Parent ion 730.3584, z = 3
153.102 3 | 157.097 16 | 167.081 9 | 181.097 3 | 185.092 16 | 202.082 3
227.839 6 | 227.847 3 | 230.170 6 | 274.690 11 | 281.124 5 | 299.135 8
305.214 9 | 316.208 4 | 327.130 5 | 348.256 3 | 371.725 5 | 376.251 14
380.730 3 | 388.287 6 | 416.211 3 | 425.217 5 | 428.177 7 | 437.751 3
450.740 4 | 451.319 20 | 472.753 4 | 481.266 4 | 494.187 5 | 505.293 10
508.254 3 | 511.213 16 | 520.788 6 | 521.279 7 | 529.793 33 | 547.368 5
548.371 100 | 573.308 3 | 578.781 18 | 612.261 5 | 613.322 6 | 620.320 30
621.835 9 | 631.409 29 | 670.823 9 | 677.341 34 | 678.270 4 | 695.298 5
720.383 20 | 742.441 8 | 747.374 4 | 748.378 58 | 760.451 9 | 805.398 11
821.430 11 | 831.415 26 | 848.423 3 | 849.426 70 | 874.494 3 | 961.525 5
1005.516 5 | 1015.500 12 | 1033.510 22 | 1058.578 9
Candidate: (tmtpro)-AEDGATPSPSNET(ph)PK(tmtpro)
Probability: 99%
Also possible: n/a
Mods: a TMTpro tag on the N-terminus, phosphorylation on T13 and a TMTpro tag on K15
Molecular formula: C77[13C]14H148N19[15N]4O36P
Mass error: -0.6 ppm
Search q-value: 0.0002
Protein match: Myristoylated alanine-rich C-kinase substrate (MARCKS, P29966)
Precursor neutral mass: 2188.053 Da
Residues whose order the peaks leave open: P7-S8, P9-T13
Assignments:
ion	m/z
y1 +K(tmtpro)	451.319
y2 +P	548.371
y2 2+	274.690
y7 2+	578.781
y9 2+ +PS	670.823
b1 +(tmtpro)-A	376.251
b2 +E	505.293
b3 +D	620.320
b4 +G	677.341
b5 +A	748.378
b6 +T	849.426
b8 +PS	1033.510
y3-H3PO4	631.409
y3-H3PO4 2+	316.208
y4-H3PO4	760.451
y4-H3PO4 2+	380.730
y5-H3PO4	874.494
y5-H3PO4 2+	437.751
y6-H3PO4	961.525
y6-H3PO4 2+	481.266
y7-H3PO4	1058.578
y7-H3PO4 2+	529.793
y8-H3PO4 2+	573.308
y9-H3PO4 2+	621.835
b6-H2O	831.415
b8-H2O	1015.500
a1	348.256
a5	720.383
a6	821.430
a8	1005.516
int(PS-CO)	157.097
int(PS-H2O)	167.081
int(PS)	185.092
int(SN)	202.082
int(PSN-H2O)	281.124
int(PSN)	299.135
int(PSNE)	428.177
int(PSPSNE)	612.261
tag ion	305.214

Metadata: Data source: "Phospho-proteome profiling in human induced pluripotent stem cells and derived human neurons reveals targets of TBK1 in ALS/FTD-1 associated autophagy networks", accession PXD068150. The sample derives from Homo sapiens. Sample details: method: TMTpro 18-plex, Orbitrap HCD MS2. The digest was prepared with trypsin. Fragmentation used: HCD.